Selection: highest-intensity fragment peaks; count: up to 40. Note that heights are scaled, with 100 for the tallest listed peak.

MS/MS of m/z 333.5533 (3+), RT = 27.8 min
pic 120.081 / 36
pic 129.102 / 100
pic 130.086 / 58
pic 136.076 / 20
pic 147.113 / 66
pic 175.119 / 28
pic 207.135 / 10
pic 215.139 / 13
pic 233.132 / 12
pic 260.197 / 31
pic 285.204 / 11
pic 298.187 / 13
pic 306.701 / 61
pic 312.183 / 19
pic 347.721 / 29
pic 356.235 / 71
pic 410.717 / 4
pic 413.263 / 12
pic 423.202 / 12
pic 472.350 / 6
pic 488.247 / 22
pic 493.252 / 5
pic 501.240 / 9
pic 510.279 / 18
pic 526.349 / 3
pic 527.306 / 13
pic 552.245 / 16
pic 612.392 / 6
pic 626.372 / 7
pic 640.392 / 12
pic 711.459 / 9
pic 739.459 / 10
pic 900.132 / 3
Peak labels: y1-H2O at 129.102 | y1-NH3 at 130.086 | y1 at 147.113 | b3++ at 207.135 | y2 at 260.197 | b2 at 285.204 | b5-NH3++ at 312.183 | b3 at 413.263 | y4 at 472.350 | b4-NH3 at 510.279 | b4 at 527.306 | a5 at 612.392 | b5 at 640.392 | a6 at 711.459 | b6 at 739.459
Top hit: RKQNLVIK
ID confidence: 99%
Alternative assignments: -
Monoisotopic mass: 997.6396 Da; Cleavages seen: 6 of 7; Source protein: F-box DNA helicase 1 (FBH1, Q8NFZ0); Location: 798-805; Protein's organism: Homo sapiens; Observed mass: 997.638 Da

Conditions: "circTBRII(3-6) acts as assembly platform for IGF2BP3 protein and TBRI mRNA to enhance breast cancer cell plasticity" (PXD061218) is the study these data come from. Sample: Homo sapiens. Experimental condition: strain: MDA-MB-231; material: cell lysate; extract: RNA pull-down with biotinylated antisense probe, on-bead tryptic digest. Proteins were proteolysed with trypsin. Tandem mass spectra were obtained on Orbitrap Exploris 480 by means of HCD fragmentation.